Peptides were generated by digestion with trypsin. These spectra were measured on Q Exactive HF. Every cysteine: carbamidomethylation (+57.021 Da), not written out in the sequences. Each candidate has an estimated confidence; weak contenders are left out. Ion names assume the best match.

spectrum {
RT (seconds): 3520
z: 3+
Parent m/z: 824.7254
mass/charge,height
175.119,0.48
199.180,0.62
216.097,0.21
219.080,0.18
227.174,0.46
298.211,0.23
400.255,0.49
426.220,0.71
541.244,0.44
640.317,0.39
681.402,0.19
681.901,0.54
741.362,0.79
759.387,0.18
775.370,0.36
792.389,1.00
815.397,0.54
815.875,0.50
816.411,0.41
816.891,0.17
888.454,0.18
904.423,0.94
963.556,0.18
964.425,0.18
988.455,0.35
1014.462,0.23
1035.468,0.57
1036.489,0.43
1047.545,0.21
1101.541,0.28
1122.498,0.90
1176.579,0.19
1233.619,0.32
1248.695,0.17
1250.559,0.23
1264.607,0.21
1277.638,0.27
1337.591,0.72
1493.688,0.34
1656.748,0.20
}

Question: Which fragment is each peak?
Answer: 175.12 (y1) | 199.18 (a2) | 216.10 (int SQ) | 219.08 (int AM[Oxidation]) | 227.17 (b2) | 298.21 (b3) | 426.22 (y4) | 541.24 (y5) | 640.32 (y6) | 741.36 (y7) | 904.42 (y8) | 1014.46 (y20++) | 1035.47 (y9) | 1122.50 (y10) | 1250.56 (y11) | 1337.59 (y12) | 1493.69 (y14) | 1656.75 (y15)

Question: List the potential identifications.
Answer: ILAM[Oxidation]TGAAAYGVSQSMYTVDGGHR
P(correct): 0.99
Probably co-isolated: LGDVYINDAFGTAHR/2 at m/z 824.91, with 759.39 (y7) | 988.46 (y9) | 1101.54 (y10) | 1264.61 (y11)